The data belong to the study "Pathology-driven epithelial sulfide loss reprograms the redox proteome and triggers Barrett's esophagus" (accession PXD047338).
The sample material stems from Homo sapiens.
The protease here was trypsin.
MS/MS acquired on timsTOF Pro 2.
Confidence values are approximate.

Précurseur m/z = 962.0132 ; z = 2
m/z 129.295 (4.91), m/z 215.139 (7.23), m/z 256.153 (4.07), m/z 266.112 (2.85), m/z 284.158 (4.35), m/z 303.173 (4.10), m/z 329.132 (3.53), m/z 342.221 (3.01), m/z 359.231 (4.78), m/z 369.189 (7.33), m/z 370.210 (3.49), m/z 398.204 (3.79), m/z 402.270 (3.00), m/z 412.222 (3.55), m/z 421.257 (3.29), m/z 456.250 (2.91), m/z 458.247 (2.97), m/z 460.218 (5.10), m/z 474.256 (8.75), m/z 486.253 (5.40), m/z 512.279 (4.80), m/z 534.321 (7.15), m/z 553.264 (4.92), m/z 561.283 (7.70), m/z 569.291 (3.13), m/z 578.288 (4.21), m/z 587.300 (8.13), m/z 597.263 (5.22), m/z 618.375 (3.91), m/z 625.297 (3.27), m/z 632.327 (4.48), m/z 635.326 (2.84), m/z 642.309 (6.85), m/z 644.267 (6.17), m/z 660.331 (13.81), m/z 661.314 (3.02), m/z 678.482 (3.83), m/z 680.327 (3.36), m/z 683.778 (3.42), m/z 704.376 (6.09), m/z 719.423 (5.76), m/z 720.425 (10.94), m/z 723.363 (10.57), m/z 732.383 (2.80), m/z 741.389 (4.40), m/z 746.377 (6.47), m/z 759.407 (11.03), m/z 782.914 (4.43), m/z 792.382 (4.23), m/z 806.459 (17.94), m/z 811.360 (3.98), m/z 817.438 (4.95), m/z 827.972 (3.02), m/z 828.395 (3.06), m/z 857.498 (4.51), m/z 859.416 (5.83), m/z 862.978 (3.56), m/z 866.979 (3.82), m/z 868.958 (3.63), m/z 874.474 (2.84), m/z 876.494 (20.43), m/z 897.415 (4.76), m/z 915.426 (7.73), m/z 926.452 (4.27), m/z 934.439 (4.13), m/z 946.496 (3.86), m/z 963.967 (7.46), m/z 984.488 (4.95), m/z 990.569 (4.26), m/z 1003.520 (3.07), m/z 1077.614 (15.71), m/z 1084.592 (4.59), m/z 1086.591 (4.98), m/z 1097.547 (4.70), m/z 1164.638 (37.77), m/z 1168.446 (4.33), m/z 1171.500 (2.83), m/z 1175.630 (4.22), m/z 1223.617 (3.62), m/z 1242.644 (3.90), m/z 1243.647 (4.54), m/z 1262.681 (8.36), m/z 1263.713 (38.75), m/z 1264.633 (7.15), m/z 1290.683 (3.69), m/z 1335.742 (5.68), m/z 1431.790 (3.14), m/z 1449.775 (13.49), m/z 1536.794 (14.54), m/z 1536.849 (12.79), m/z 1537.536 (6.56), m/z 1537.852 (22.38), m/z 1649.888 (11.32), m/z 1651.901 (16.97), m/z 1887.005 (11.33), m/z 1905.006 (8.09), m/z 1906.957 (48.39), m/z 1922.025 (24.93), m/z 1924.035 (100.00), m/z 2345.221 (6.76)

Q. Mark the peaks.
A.
y6+ 618.375
y7+ +T 719.423
y8+ +S 806.459
y10+ +LA 990.569
y11+ +S 1077.614
y12+ +S 1164.638
y13+ +V 1263.713
y15+ +N[+0.9840]A 1449.775
y16+ +S 1536.794
y17+ +L 1649.888
b5+ 474.256
b7+ +N[+0.9840]A 660.331
y15-H2O+ 1431.790
y18-H2O++ 866.979
b5-H2O+ 456.250
b7-H2O+ 642.309
b8-H2O+ 741.389
b9-H2O+ 828.395
b10-H2O+ 915.426
a7+ 632.327

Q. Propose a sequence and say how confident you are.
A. ATTLSN[+0.9840]AVSSLASTGLSLTK
Certainty: 85%